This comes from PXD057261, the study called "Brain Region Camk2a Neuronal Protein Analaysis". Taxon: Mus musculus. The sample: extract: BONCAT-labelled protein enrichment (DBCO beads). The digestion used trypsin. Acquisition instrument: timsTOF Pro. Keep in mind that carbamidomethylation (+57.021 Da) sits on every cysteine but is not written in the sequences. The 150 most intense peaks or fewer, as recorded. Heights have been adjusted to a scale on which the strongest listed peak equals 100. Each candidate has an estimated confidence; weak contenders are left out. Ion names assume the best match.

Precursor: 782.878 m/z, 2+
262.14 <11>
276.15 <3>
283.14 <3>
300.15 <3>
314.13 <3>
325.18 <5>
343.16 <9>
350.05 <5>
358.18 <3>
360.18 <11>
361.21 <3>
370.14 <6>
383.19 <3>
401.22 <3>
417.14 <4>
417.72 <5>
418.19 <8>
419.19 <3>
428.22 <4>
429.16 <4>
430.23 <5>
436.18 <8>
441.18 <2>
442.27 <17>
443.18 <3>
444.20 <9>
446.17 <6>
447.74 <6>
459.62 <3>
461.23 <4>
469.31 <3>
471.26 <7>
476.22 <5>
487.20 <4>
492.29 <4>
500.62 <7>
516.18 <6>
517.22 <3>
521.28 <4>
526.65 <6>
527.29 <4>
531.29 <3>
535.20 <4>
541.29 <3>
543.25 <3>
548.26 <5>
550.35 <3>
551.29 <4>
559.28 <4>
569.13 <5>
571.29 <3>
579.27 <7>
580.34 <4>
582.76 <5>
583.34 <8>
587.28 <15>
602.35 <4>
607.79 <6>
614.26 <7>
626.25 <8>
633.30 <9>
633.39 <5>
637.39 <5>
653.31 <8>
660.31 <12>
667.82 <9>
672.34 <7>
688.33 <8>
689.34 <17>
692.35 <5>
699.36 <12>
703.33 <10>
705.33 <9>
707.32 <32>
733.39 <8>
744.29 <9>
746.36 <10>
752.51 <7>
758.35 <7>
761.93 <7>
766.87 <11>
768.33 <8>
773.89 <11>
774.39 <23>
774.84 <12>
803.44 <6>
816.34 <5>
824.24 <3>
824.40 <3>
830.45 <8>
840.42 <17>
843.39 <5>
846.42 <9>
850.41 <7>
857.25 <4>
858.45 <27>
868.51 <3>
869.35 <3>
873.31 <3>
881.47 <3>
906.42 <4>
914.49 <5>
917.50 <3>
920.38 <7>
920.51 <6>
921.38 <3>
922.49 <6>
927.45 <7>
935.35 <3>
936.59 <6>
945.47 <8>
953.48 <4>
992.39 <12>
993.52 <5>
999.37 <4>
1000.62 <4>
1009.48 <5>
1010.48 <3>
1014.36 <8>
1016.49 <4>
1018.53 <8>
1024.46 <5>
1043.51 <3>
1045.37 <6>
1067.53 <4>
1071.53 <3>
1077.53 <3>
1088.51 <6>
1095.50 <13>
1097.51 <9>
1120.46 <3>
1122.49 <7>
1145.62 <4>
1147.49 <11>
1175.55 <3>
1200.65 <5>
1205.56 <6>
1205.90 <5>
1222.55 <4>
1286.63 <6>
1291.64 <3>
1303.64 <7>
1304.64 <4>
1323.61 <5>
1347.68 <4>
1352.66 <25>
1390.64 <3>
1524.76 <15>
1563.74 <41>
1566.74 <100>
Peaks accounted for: y7 = 707.32; b9 = 858.45; b9-H2O = 840.42; y11 = 1095.50; parent-H2O²⁺ = 773.89; y2 = 262.14; y13²⁺ = 633.30; b7 = 688.33; b10 = 945.47; a9 = 830.45; b14 = 1303.64; b10-H2O = 927.45; y10 = 1024.46; y11²⁺ = 548.26; b14 13C = 1304.64; y3 = 361.21; b10-CH4SO = 881.47; b12-H2O = 1071.53; b6 = 541.29; b3 = 300.15
Hits:
1. ADIGIAM[+15.9949]GISGSDVS[+27.9949]K: unlikely
2. ADIGIAM[+15.9949]GISGS[+27.9949]DVSK: unlikely
3. ADIGIAM[+15.9949]GISGSDVSK[+27.9949]: unlikely
Too few site-determining ions to place the modification firmly.